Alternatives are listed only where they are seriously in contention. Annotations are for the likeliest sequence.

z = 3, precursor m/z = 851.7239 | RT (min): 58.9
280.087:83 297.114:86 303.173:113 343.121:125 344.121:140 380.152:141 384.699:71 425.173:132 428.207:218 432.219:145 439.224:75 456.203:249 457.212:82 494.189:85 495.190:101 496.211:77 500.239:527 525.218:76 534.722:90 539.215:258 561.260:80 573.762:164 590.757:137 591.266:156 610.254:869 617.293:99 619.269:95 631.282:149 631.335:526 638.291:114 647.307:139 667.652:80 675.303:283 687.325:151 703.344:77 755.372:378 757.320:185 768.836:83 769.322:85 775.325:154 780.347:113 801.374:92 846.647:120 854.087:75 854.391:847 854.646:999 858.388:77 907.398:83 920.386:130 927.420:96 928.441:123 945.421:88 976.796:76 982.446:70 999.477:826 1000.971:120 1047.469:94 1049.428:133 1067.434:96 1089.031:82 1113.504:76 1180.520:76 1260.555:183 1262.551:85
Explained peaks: y2 +QR 303.173, y3 +E 432.219, y4 +E 561.260, y5 +N 675.303, y8 +PNL 999.477, y8^2+ 500.239, y9^2+ +M[Oxidation] 573.762, y10 +N 1260.555, y11^2+ +L 687.325, b6 775.325, b8 +YE 1067.434, b9 +I 1180.520, y8-NH3 982.446, y17-NH3^2+ 1047.469, b2-H2O 297.114, b3-H2O 425.173, b4-H2O 539.215, b5-H2O 610.254, b6-H2O 757.320, b7-H2O 920.386, b8-H2O 1049.428, internal-PNLN 439.224
Shortlist:
* E[Carbamidomethyl]QQNAFYEILNM[Oxidation]PNLNEEQR (outside chance)
* [Carbamidomethyl]-EQQNAFYEILNM[Oxidation]PNLNEEQR (outside chance)

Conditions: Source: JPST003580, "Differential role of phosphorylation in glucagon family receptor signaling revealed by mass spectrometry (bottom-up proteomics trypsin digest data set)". Source species: Homo sapiens. The study asks which C-terminal tail residues of glucagon-family class B1 GPCRs (GCGR, GIPR, GLP-1R) become phosphorylated after agonist stimulation. In this bottom-up dataset, HEK293-derived cells transiently expressing FLAG-tagged GCGR or GIPR were stimulated for 10 min with 1 µM native peptide agonist or DMSO vehicle. In a further GCGR experiment, cells were treated with a biotinylated agonist or antagonist and the receptor was enriched on streptavidin. Receptors were immunoprecipitated or enriched and digested with trypsin for phosphopeptide quantification. Conditions of this sample: strain: FreeStyle 293-F; material: cells; treatment: vehicle (DMSO); time: 10 min. Proteins were proteolysed with trypsin.